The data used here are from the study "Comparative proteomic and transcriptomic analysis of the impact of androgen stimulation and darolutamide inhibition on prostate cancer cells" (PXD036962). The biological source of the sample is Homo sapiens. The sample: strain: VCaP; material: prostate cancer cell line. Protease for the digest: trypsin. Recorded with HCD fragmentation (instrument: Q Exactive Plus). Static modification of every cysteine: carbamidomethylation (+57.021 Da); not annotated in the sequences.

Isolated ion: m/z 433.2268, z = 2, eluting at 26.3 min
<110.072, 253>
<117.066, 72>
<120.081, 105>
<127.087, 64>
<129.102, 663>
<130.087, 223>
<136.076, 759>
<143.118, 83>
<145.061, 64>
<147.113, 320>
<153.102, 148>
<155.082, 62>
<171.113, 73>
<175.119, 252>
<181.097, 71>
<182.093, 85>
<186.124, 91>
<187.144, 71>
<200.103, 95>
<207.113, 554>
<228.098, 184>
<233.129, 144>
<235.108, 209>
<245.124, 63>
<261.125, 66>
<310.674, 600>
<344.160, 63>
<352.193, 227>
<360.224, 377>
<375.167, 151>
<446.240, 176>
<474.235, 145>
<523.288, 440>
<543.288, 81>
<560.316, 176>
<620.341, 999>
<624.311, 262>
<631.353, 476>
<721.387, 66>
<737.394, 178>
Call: GSTPYGGVK 99%
Modified residues: none
Calculated mass: 864.4341 Da
Intensity explained: 60%
Backbone bonds with an ion: 5 of 8
From protein: Acetyl-CoA acetyltransferase, mitochondrial (ACAT1, P24752)
Protein positions: 166-174
Fragment assignments:
117.066  a2
129.102  y1-H2O
130.087  y1-NH3
136.076  Imm-Y
145.061  b2
147.113  y1
228.098  b3-H2O
233.129  internal PY-CO
261.125  internal PY
310.674  y6 2+
352.193  y7-H2O 2+
360.224  y4
375.167  internal PYGG
474.235  internal PYGGV
523.288  y5
620.341  y6
721.387  y7